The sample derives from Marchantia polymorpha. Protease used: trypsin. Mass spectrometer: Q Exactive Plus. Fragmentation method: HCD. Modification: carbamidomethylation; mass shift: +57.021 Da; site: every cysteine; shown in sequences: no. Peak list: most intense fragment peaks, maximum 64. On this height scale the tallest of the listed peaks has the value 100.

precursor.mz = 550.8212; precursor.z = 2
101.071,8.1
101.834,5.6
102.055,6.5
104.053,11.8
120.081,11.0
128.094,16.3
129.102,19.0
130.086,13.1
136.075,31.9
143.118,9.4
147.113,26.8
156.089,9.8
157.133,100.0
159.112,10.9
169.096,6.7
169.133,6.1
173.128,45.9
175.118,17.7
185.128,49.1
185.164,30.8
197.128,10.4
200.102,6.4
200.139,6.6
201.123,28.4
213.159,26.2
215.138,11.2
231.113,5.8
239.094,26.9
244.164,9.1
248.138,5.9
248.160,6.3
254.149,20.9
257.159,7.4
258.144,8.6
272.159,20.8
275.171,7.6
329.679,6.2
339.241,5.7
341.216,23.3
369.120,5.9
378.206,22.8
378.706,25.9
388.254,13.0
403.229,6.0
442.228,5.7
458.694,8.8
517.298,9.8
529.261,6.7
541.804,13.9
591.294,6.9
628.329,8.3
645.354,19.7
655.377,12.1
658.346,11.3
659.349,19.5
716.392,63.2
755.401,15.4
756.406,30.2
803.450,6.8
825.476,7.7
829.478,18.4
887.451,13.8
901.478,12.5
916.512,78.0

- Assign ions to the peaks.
  157.133 is a2+ | 916.512 is y8+ | 716.392 is y6+ | 185.128 is b2+ | 173.128 is int(LS-CO) | 201.123 is int(LS) | 147.113 is y1+ | 254.149 is b3-H2O+ | 272.159 is b3+ | 645.354 is y5+ | 129.102 is y1-H2O+ | 829.478 is y7+ | 130.086 is y1-NH3+ | 388.254 is y3+ | 517.298 is y4+ | 244.164 is a3+ | 258.144 is y2-NH3+ | 628.329 is y5-NH3+ | 101.071 is imm(Q) | 275.171 is y2+ | 257.159 is y2-H2O+ | 102.055 is imm(E) | 200.102 is int(AQ) | 442.228 is int(LAQE)

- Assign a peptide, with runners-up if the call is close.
  ALSLAQELQK (0.99)